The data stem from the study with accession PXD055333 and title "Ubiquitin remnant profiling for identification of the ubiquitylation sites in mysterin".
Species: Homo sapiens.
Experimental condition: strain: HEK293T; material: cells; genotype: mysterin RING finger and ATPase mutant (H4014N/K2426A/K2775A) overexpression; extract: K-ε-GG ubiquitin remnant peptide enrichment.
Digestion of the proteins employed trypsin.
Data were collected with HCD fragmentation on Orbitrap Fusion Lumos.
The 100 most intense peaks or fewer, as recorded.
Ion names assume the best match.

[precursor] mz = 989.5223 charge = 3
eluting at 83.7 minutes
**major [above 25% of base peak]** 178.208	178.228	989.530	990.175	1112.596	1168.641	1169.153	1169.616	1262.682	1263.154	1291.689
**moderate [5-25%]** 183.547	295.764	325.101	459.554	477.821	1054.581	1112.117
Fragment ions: 1054.581: y18++, 1112.117: y19++, 1168.641: y20++, 1262.682: y22++
Suggested sequence: IGNTGGMLDNILASK[+114.0429]LYRPGSVAYVSR
Match confidence: 0.60
Competing matches: anything else (0.40)
Measured neutral mass: 2965.545 Da